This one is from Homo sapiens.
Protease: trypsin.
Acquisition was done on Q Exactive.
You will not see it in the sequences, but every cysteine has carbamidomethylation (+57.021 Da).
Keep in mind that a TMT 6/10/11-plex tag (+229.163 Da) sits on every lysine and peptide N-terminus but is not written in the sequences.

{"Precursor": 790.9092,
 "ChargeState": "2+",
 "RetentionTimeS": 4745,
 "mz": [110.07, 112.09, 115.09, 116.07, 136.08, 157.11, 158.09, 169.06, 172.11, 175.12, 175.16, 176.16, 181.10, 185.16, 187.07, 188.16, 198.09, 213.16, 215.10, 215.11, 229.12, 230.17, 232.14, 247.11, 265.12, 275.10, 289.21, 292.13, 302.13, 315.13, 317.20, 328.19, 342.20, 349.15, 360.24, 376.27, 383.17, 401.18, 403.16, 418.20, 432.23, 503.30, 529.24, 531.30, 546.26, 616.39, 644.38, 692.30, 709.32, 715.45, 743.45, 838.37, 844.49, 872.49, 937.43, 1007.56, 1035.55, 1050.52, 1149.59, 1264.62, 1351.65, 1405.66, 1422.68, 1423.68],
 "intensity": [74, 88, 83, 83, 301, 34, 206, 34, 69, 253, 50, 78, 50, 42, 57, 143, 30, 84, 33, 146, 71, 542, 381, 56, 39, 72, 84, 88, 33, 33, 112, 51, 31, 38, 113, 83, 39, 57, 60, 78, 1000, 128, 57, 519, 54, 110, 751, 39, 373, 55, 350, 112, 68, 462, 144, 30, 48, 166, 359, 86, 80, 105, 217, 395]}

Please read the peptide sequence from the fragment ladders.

Precursor m/z 790.9092 at 2+ works out to 1579.804 Da neutral mass.

y ladder, read from the C-terminal end, beginning with water plus a proton (19.018):
y1 175.12: +156.10 = R
y2 232.14: +57.02 = G
y ion 418.20: +186.06 = a gap, perhaps W, or A + D, or E + G
y ion 546.26: +128.06 = Q
y ion 709.32: +163.06 = Y
y ion 838.37: +129.05 = E
y ion 937.43: +99.06 = V
y ion 1050.52: +113.09 = L/I
y ion 1149.59: +99.07 = V
y ion 1264.62: +115.03 = D
From the last y ion up to MH+: 316.19 = S with the terminal +229.16

b ladder as read from the N-terminus, with a proton (1.007) as the base:
b1 317.20: +316.19 = S with the terminal +229.16
b2 432.23: +115.03 = D
b3 531.30: +99.07 = V
b4 644.38: +113.08 = L/I
b5 743.45: +99.07 = V
b6 872.49: +129.04 = E
b7 1035.55: +163.06 = Y

What the steps support is SDVLVEYQ[gap 186.06]GR; they leave the rest open. Each L may be isoleucine.

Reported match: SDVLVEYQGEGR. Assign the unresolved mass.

Gap 186.06 -> GE (186.064)
Whole peptide: calculated 1579.804 Da, measured 1579.804.

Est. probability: 99%
Fragment matches:
imm. R-NH3: 112.09
imm. Y: 136.08
y(1)-H2O: 157.11
y(1)-NH3: 158.09
GE-H2O internal: 169.06
y(1): 175.12
VL-CO internal: 185.16
GE internal: 187.07
VL internal: 213.16
DV internal: 215.10
y(2)-NH3: 215.11
VE internal: 229.12
whole tag: 230.17
y(2): 232.14
a(1): 289.21
YQ internal: 292.13
QGE internal: 315.13
b(1): 317.20
DVL internal: 328.19
LVE internal: 342.20
YQG internal: 349.15
y(4)-NH3: 401.18
y(4): 418.20
b(2): 432.23
a(3): 503.30
y(5)-NH3: 529.24
b(3): 531.30
y(5): 546.26
a(4): 616.39
b(4): 644.38
y(6)-NH3: 692.30
y(6): 709.32
a(5): 715.45
b(5): 743.45
y(7): 838.37
a(6): 844.49
b(6): 872.49
y(8): 937.43
a(7): 1007.56
b(7): 1035.55
y(9): 1050.52
y(10): 1149.59
y(11): 1264.62